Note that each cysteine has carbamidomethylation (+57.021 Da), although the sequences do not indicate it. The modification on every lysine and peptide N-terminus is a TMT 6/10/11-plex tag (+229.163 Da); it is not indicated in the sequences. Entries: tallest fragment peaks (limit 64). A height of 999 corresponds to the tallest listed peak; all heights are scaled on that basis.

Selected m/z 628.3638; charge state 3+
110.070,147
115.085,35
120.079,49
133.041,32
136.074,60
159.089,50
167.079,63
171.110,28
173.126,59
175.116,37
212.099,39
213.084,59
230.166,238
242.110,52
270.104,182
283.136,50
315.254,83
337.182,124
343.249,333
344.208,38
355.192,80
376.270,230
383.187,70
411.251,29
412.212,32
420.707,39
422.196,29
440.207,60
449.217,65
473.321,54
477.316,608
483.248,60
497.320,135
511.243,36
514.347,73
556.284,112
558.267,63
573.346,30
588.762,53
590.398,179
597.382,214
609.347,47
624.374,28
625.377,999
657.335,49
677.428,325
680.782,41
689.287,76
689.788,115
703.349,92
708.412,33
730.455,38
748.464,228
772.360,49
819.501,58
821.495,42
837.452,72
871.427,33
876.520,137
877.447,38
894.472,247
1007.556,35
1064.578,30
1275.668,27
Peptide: LPGQPN(+0.98)GLGAASITK
Confidence: fairly confident, 95%
Other possibilities: none
Monoisotopic mass: 1882.0930 Da
From protein: F-box/LRR-repeat protein 16 (Fbxl16, A2RT62)
Position in protein: 23-37
Organism: Mus musculus
Observed mass: 1882.070 Da
Order not shown by the fragments: P2-G3, P5-N6
Annotation:
625.377 b4
477.316 y2
343.249 b1
677.428 y4
894.472 b7
230.166 cleaved tag
376.270 y1
748.464 y5
597.382 a4
270.104 PN(+0.98)G internal
590.398 y3
876.520 y7
497.320 b3
315.254 a1
837.452 b6
383.187 PN(+0.98)GL internal
440.207 PN(+0.98)GLG internal
213.084 PN(+0.98) internal
819.501 y6
283.136 PGQ internal
877.447 b7-NH3
730.455 y5-H2O
511.243 PN(+0.98)GLGA internal
1007.556 b8
1064.578 b9
171.110 GL internal
1275.668 b12-H2O

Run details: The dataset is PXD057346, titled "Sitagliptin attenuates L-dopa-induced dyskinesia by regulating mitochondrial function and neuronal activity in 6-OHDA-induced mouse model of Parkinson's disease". The origin of the sample is Mus musculus. Sample conditions: run type: fraction series; material: striatum; mixed conditions: vehicle + L-dopa and sitagliptin + L-dopa; fraction: fraction 09. The peptides result from digestion with trypsin. The fragmentation method was HCD, and the measurements were made on Orbitrap Exploris 240.